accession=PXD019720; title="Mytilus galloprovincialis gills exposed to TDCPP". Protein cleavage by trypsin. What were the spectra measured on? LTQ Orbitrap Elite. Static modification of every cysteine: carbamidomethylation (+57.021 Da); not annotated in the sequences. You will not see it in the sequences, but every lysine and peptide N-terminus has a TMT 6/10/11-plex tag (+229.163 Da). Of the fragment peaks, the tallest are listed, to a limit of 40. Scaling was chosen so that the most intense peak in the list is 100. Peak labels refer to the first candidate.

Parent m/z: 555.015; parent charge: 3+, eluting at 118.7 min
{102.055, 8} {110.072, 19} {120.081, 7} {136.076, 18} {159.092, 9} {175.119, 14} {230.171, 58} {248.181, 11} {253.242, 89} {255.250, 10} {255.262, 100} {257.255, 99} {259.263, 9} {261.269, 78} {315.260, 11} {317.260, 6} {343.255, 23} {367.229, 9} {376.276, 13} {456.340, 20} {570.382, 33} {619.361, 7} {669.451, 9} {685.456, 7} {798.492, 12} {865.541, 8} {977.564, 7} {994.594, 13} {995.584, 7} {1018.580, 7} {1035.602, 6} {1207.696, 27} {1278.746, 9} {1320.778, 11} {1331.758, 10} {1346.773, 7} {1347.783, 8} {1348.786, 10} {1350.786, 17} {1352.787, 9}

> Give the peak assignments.
  230.171 intact tag
  570.382 b(3)+
  1207.696 y(8)+
  343.255 b(1)+
  456.340 b(2)+
  136.076 imm. Y
  175.119 y(1)+
  994.594 y(6)+
  798.492 b(5)+
  315.260 a(1)+
  1320.778 y(9)+
  669.451 b(4)+
  865.541 y(5)+
  102.055 imm. E
  685.456 y(4)-NH3+
  1018.580 b(7)+
  977.564 y(6)-NH3+

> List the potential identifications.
{"LINVEYGKLR": "secure, 99%"}

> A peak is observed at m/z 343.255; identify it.
Peak at m/z 343.255, assigned b(1)+: the first residue (L), charge 1+.